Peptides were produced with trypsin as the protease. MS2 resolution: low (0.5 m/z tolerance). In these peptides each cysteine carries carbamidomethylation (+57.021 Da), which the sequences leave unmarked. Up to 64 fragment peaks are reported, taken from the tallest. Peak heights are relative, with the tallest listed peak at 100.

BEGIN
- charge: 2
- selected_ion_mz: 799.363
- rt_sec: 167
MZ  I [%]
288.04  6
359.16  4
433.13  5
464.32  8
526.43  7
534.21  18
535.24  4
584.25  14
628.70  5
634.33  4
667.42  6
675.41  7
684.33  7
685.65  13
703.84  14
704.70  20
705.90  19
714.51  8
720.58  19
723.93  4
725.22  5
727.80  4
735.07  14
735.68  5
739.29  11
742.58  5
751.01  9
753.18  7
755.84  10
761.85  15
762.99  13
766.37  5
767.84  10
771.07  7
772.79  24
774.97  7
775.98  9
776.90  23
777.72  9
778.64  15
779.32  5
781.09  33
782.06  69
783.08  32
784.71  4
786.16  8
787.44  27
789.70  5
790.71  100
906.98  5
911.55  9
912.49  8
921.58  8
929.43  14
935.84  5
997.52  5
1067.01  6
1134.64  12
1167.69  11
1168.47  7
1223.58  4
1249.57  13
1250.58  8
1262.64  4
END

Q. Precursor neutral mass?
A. It comes to 1596.711 Da, via (m/z − 1.00728) × 2.

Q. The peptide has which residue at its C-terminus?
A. Arginine [R].

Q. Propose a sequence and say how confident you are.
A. ETTVTHQEAHDSSR [secure, 99%]

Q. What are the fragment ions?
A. parent-H2O^2 = 790.71, y5-NH3 or y10^2 = 584.25, y8 = 929.43, y13^2 = 735.07, b11 = 1249.57, b10 = 1134.64, y10 = 1167.69, y8-H2O = 911.55, b11 iso1 = 1250.58, y4 = 464.32, b7-H2O = 779.32, b9 = 997.52

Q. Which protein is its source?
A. HCLS1-associated protein X-1 (Hax1, O35387), residues 238 to 251.

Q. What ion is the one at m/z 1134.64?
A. The ion observed at m/z 1134.64 is b10. It represents the first 10 residues (ETTVTHQEAH), charge 1+.

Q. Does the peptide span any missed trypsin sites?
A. Zero.

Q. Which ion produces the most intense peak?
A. The peak at m/z 790.71 comes from parent-H2O^2, that is, the whole peptide after loss of water.